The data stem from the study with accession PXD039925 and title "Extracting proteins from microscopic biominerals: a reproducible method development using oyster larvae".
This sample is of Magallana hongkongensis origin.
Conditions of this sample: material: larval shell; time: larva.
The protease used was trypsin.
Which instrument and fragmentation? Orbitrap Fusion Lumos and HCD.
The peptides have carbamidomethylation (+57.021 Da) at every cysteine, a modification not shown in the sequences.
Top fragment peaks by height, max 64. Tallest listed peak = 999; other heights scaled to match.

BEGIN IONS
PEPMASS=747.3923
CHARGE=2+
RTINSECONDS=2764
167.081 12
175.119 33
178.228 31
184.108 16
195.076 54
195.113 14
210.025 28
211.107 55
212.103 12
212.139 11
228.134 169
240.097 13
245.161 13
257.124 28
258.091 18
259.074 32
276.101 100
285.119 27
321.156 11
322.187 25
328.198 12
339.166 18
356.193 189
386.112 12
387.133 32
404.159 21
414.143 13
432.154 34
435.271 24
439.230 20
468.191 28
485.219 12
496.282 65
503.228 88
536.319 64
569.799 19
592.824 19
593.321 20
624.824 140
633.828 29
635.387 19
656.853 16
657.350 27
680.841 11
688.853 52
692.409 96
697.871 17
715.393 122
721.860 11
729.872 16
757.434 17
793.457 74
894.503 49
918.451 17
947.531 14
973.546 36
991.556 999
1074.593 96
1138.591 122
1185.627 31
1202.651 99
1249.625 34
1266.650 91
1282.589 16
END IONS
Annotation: 175.12 -> y1 +R | 322.19 -> y2 +F | 435.27 -> y3 +L | 536.32 -> y4 +T | 635.39 -> y5 +V | 692.41 -> y6 +G | 793.46 -> y7 +T | 894.50 -> y8 +T | 991.56 -> y9 +P | 496.28 -> y9 2+ | 1138.59 -> y10 +M(ox) | 569.80 -> y10 2+ | 1266.65 -> y11 +Q | 633.83 -> y11 2+ | 228.13 -> b2 +VQ | 356.19 -> b3 +Q | 503.23 -> b4 +M(ox) | 973.55 -> y9-H2O | 1074.59 -> y10-CH4SO | 1202.65 -> y11-CH4SO | 1249.63 -> y11-NH3 | 624.82 -> y11-H2O 2+ | 688.85 -> y12-H2O 2+ | 211.11 -> b2-NH3 | 339.17 -> b3-NH3 | 439.23 -> b4-CH4SO | 485.22 -> b4-H2O | 328.20 -> a3 | 715.39 -> precursor-CH4SO 2+ | 257.12 -> int QQ | 276.10 -> int QM(ox) | 404.16 -> int QQM(ox)
Candidate: VQQM(ox)PTTGVTLFR
Probability correct: 0.99
Molecular formula: C65H108N18O20S
Calculated mass: 1492.7708 Da
Precursor mass error: -0.5 ppm
Share of listed intensity explained: 82%
Precursor neutral mass: 1492.770 Da
Order not fixed by the main ion series: V1-Q2